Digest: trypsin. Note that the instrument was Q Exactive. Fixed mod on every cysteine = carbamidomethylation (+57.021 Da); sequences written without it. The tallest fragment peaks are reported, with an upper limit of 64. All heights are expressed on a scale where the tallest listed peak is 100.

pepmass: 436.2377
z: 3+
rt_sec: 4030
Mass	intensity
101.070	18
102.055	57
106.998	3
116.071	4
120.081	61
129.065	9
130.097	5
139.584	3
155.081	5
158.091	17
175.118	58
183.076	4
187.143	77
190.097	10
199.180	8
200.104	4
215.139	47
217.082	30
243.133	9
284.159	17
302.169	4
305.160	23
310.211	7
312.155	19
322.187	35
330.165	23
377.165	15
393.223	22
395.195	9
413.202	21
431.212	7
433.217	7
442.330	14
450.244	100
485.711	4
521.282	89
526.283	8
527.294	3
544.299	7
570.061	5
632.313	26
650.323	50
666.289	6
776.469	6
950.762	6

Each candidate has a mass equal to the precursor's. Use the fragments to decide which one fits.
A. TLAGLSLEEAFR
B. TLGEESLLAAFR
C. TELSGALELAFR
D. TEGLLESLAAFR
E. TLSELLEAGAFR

Which one? E, TLSELLEAGAFR. Matches (b and y ions) = 4 for A, 4 for B, 4 for C, 3 for D and 10 for E.

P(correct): 0.99
Assigned peaks:
101.070: internal AG-CO
102.055: imm(E)
120.081: imm(F)
129.065: internal AG
158.091: y1-NH3
175.118: y1
187.143: a2
200.104: internal AGA
215.139: b2
217.082: internal SE
243.133: internal EL
284.159: b3-H2O
302.169: b3
305.160: y2-NH3
312.155: internal LSE-H2O
322.187: y2
330.165: internal LSE
393.223: y3
413.202: b4-H2O
431.212: b4
433.217: y4-NH3
450.244: y4
521.282: y5
526.283: b5-H2O
544.299: b5
632.313: y6-H2O
650.323: y6